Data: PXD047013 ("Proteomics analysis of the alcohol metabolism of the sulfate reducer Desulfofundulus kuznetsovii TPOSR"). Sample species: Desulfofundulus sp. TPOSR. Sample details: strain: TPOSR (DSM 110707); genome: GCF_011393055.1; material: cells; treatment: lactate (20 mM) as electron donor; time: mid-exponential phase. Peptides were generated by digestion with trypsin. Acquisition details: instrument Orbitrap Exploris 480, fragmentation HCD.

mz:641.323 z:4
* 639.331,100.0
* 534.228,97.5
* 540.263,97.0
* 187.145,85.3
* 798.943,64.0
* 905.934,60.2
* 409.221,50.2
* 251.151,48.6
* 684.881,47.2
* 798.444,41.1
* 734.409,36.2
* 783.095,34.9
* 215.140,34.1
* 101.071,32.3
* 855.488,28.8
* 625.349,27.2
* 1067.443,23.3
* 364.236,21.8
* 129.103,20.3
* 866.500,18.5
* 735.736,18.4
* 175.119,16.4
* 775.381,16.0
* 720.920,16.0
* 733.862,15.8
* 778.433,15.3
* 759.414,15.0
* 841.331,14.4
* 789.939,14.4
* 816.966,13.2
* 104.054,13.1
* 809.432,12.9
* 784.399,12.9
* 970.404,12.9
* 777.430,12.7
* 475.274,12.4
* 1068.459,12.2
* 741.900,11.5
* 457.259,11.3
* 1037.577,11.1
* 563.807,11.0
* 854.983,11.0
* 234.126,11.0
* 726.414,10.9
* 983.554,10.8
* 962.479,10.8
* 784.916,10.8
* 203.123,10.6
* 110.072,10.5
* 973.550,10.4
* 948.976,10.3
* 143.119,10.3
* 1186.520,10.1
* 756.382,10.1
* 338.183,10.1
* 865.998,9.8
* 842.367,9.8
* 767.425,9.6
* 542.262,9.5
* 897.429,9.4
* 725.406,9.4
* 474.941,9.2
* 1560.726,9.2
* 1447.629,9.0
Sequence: LHIGGFPTTNHYGATADGIVMAYR
Chance of being right: 99%
Not ruled out: n/a
PTMs: none; Molecular formula: C115H172N32O33S; Monoisotopic mass: 2561.2485 Da; Intensity explained: 36%; Stretches of unproven order: L1-H2, G4-F6, P7-A14, A16-D17
Explained peaks: 639.331 (y5); 540.263 (y4); 905.934 (b18^2); 409.221 (y3); 251.151 (b2); 625.349 (b6); 364.236 (b3); 175.119 (y1); 775.381 (b15-H2O^2); 733.862 (b14^2); 104.054 (imm(M)); 809.432 (y7); 784.399 (b15^2); 962.479 (b19^2); 110.072 (imm(H)); 338.183 (y2); 897.429 (b18-NH3^2)